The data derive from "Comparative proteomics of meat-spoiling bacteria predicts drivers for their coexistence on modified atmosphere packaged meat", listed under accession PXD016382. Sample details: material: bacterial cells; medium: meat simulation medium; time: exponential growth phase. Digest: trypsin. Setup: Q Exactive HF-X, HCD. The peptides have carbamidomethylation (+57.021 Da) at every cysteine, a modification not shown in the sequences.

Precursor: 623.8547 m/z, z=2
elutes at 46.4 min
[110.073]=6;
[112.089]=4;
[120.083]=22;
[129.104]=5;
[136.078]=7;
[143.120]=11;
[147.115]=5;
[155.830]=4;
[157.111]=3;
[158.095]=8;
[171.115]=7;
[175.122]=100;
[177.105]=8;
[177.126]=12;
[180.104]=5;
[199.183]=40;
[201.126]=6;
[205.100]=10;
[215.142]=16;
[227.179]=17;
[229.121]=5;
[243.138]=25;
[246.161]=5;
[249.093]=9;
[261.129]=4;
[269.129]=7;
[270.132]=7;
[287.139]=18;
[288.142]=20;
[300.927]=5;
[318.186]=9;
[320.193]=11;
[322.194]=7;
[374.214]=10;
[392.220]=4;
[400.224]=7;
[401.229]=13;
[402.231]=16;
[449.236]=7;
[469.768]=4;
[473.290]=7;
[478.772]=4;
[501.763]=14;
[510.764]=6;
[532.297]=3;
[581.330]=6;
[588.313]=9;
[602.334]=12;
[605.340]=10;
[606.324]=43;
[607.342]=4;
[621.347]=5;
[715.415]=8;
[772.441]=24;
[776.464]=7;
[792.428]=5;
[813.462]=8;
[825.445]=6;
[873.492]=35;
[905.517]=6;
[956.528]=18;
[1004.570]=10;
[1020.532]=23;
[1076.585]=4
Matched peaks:
m/z 175.122: y1
m/z 199.183: a2
m/z 873.492: y8
m/z 772.441: y7
m/z 1020.532: y9
m/z 956.528: y9-CH4SO
m/z 227.179: b2
m/z 501.763: y9-H2O²⁺
m/z 602.334: y5
m/z 374.214: b3
m/z 158.095: y1-NH3
m/z 715.415: y6
m/z 473.290: y4
m/z 510.764: y9²⁺
m/z 246.161: y2
m/z 112.089: R-NH3 immonium
m/z 157.111: y1-H2O
Sequence: LIM(+15.99)TGLENIAR (0.99)
Formula: C53H95N15O17S
Theoretical neutral mass: 1245.6751 Da
Precursor mass error: +15.8 ppm
Explained intensity: 44%
Bonds covered: 8 of 10
Order not shown by the fragments: N8-I9